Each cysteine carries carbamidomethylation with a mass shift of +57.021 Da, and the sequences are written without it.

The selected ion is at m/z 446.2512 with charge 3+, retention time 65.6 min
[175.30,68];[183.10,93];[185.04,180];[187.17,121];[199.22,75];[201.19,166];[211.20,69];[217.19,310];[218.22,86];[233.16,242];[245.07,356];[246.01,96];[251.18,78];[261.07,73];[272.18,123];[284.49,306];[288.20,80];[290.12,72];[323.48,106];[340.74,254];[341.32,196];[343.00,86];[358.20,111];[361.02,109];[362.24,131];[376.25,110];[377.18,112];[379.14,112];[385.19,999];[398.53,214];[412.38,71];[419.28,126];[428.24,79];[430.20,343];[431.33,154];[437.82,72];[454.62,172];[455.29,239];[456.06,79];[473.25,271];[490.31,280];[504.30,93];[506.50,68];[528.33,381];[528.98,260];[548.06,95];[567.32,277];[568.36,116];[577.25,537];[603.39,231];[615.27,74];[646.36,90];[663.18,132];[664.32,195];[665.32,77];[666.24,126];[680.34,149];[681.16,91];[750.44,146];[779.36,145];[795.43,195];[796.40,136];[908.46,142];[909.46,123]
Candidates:
1. ALPFLDLHGTPR (confident)
Theoretical neutral mass: 1335.7299 Da
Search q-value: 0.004
Protein's organism: Mus musculus
What each peak is: 385.19 [y(10)+++]; 577.25 [y(10)++]; 528.33 [y(9)++]; 430.20 [y(4)]; 567.32 [y(5)]; 340.74 [y(6)++]; 795.43 [y(7)]; 185.04 [b(2)]; 454.62 [y(8)++ or b(8)++]; 680.34 [y(6)]; 908.46 [y(8)]; 272.18 [y(2)]; 187.17 [y(3)++]; 568.36 [y(5) isotope]

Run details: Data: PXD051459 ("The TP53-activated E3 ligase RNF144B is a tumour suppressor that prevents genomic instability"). Sample: Mus musculus. Sample details: material: oncogene-expressing (E1A, HRas G12V) mouse embryonic fibroblasts; genotype: control shRNA (Renilla); medium: DMEM with 10% FBS. Protease: trypsin. Instrument = Orbitrap Eclipse; fragmentation = HCD. The fragment scans are low resolution (about ±0.5 m/z).